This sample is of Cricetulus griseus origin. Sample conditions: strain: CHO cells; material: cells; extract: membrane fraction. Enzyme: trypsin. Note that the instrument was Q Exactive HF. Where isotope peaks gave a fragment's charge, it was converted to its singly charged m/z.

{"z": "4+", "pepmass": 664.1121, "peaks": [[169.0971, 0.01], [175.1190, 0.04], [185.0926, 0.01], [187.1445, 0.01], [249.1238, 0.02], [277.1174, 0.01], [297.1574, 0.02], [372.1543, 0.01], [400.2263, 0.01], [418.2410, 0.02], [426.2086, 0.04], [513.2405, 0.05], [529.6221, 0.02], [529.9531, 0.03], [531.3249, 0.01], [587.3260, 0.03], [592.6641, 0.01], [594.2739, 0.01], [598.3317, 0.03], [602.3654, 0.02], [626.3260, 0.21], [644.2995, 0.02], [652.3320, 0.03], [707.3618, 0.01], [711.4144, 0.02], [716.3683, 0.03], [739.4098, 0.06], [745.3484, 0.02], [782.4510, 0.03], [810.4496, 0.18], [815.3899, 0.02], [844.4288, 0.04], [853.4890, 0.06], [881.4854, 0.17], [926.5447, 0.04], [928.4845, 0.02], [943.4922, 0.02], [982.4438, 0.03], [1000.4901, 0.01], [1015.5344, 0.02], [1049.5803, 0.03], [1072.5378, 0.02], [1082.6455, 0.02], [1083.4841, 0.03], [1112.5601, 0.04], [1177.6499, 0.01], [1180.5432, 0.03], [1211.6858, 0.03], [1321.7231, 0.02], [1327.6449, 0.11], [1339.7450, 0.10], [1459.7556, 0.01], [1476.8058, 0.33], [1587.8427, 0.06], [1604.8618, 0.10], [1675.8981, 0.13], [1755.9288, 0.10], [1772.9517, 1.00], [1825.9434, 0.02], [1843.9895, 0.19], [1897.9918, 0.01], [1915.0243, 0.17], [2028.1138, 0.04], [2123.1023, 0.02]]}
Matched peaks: [(1772.95, "y17"), (1476.81, "y14"), (626.33, "b6"), (1843.99, "y18"), (810.45, "b8"), (1915.02, "y19"), (881.49, "b9"), (1675.90, "y16"), (1755.93, "y17-17"), (1339.75, "y13"), (1604.86, "y15"), (853.49, "a9"), (739.41, "b7"), (1587.84, "y15-17"), (513.24, "b5"), (426.21, "b4"), (926.54, "y10"), (175.12, "y1"), (2028.11, "y20"), (782.45, "a8"), (598.33, "a6"), (1211.69, "y12"), (1049.58, "b11"), (1082.65, "y11"), (418.24, "y4"), (711.41, "a7"), (602.37, "y6"), (297.16, "internal PAQ"), (1321.72, "y13-18"), (2123.10, "b21"), (169.10, "internal AP"), (531.32, "y5"), (1897.99, "y19-17"), (400.23, "y4-18")]
Leading candidate: RGPDSILAAPAQHQERPGAVAIGSVR
Certainty: 99%
Other contenders: none
Modifications: none; Chemical formula: C113H189N39O35; Intensity explained: 83%; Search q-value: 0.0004; Neutral mass: 2652.419 Da